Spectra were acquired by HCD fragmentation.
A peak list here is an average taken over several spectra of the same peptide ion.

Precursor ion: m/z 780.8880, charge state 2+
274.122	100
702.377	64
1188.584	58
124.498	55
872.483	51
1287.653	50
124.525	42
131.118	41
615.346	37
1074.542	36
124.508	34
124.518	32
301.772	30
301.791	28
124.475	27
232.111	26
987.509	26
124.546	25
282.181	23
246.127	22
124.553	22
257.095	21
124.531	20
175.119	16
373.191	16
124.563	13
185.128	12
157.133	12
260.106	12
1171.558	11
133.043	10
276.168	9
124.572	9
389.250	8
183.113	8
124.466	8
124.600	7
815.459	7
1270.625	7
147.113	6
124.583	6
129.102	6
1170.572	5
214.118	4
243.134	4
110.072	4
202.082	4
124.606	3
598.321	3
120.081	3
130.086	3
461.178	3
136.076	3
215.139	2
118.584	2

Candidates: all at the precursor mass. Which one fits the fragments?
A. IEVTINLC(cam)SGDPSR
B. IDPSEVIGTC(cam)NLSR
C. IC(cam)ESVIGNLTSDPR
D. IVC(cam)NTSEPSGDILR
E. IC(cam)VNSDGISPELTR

IC(cam)VNSDGISPELTR, option E. Count the b and y ions that match: 2 for A, 1 for B, 3 for C, 4 for D and 13 for E.

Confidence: confident
Marked peaks:
133.043  imm(C(cam))
175.119  y1
202.082  int. NS
214.118  int. VN
215.139  int. LT
232.111  int. C(cam)V-CO
243.134  int. EL
246.127  a2
260.106  int. C(cam)V
274.122  b2
276.168  y2
373.191  b3
389.250  y3
461.178  int. C(cam)VNS
598.321  y5-NH3
615.346  y5
702.377  y6
815.459  y7
872.483  y8
987.509  y9
1074.542  y10
1170.572  y11-H2O
1171.558  y11-NH3
1188.584  y11
1270.625  y12-NH3
1287.653  y12